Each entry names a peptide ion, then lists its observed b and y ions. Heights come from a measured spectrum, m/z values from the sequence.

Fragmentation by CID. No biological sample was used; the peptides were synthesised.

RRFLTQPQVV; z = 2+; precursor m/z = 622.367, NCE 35
<peaks>
217.1547 : 20 y2
313.2095 : 40 b2
337.7085 : 40 b5 2+
345.2133 : 20 y3
401.7378 : 70 b6 2+
442.2660 : 250 y4
450.2641 : 130 b7 2+
460.2779 : 20 b3
514.2934 : 999 b8 2+
563.8276 : 340 b9 2+
570.3246 : 10 y5
573.3620 : 430 b4
674.4097 : 10 b5
784.4564 : 10 y7
802.4683 : 150 b6
931.5247 : 10 y8
1027.5796 : 30 b8
1087.6259 : 30 y9
</peaks>

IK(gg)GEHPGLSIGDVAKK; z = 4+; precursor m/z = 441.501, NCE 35
<peaks>
147.1128 : 30 y1
173.6261 : 30 y3 2+
187.4516 : 30 y5 3+
223.1603 : 180 y4 2+
271.6503 : 20 b4 2+
275.2078 : 30 y2
280.6738 : 70 y5 2+
309.1845 : 150 y6 2+
340.1797 : 120 b5 2+
345.1857 : 70 b9 3+
346.2449 : 270 y3
356.2292 : 90 b2
362.2169 : 999 y11 3+
365.7265 : 20 y7 2+
401.8875 : 20 b11 3+
407.9032 : 40 y12 3+
409.2425 : 30 y8 2+
413.2507 : 110 b3
417.2169 : 40 b7 2+
445.3133 : 30 y4
465.7846 : 20 y9 2+
469.9245 : 220 y14 3+
473.7589 : 70 b8 2+
494.2953 : 80 y10 2+
517.2749 : 340 b9 2+
539.6300 : 10 b15 3+
542.2933 : 240 b4
550.6371 : 350 y15 3+
560.3402 : 150 y5
573.8170 : 90 b10 2+
602.3276 : 90 b11 2+
611.3511 : 30 y12 2+
617.3617 : 200 y6
659.8411 : 350 b12 2+
679.3522 : 280 b5
704.3832 : 30 y14 2+
709.3754 : 40 b13 2+
744.8939 : 10 b14 2+
817.4778 : 20 y8
</peaks>

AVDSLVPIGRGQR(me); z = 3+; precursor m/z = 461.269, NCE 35
<peaks>
171.1128 : 70 b2
286.1397 : 30 b3
373.1718 : 20 b4
399.2407 : 110 y7 2+
448.7749 : 310 y8 2+
486.2558 : 50 b5
505.3169 : 80 y9 2+
548.8329 : 120 y10 2+
585.3243 : 20 b6
597.3355 : 130 b12 2+
606.3464 : 999 y11 2+
</peaks>

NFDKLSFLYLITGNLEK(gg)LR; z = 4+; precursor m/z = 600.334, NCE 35
<peaks>
262.1186 : 30 b2
288.2030 : 20 y2
330.1954 : 10 y4 2+
386.7374 : 40 y5 2+
424.2541 : 60 y10 3+
426.7162 : 20 b7 2+
443.7589 : 30 y6 2+
472.2696 : 270 y7 2+
478.6086 : 220 y11 3+
483.2582 : 90 b8 2+
505.2405 : 30 b4
516.3032 : 50 y12 3+
522.7935 : 330 y8 2+
530.3409 : 40 y3
564.7899 : 140 b9 2+
565.3260 : 180 y13 3+
579.3355 : 999 y9 2+
618.3246 : 20 b5
621.3319 : 90 b10 2+
635.8775 : 320 y10 2+
659.3835 : 50 y4
674.7297 : 20 y16 3+
677.8739 : 140 b11 2+
704.3773 : 10 b17 3+
705.3566 : 40 b6
713.0720 : 170 y17 3+
717.4092 : 390 y11 2+
728.3978 : 190 b12 2+
742.0719 : 10 b18 3+
756.9085 : 10 b13 2+
762.0948 : 50 y18 3+
772.4676 : 20 y5
773.9512 : 60 y12 2+
813.9299 : 30 b14 2+
847.4854 : 20 y13 2+
852.4250 : 90 b7
870.4720 : 10 b15 2+
943.5320 : 20 y7
965.5091 : 100 b8
1128.5724 : 60 b9
1241.6565 : 20 b10
</peaks>